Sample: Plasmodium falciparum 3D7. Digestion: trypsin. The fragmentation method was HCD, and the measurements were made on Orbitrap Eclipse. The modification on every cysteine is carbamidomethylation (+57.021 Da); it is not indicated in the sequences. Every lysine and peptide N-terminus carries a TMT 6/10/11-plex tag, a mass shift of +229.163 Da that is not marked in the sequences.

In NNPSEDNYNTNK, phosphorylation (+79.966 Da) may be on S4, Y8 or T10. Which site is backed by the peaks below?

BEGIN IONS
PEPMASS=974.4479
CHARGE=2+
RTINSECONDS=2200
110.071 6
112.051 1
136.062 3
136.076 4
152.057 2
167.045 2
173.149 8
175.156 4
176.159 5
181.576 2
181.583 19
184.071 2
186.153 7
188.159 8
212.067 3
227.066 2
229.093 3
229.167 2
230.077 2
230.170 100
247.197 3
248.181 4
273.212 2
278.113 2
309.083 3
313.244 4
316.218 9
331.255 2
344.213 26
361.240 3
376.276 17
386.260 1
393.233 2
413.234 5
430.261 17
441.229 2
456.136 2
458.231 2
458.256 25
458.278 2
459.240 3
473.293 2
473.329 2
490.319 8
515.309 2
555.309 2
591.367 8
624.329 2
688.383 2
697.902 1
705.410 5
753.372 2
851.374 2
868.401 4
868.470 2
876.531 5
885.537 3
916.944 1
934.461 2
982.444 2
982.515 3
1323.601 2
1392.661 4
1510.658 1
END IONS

Agreement with y5 at 868.470 and y6 at 982.515 is found for S4 but not for Y8. The observation of y3 at 591.367, y4 at 705.410 and y6 at 982.515 is consistent with S4 and inconsistent with T10. Modified at S4: NNPS[Phospho]EDNYNTNK.

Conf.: very high
Fragment assignments: Y immonium 136.076 | whole tag 230.170 | a1 316.218 | b1 344.213 | y1 376.276 | a2 430.261 | b2-NH3 441.229 | b2 458.256 | y2-NH3 473.293 | y2 490.319 | b3 555.309 | y3 591.367 | b4-H3PO4 624.329 | y4-NH3 688.383 | y4 705.410 | b5-H3PO4 753.372 | b6-H3PO4 868.401 | y5 868.470 | b7-H3PO4 982.444 | y6 982.515 | y10-H3PO4 1392.661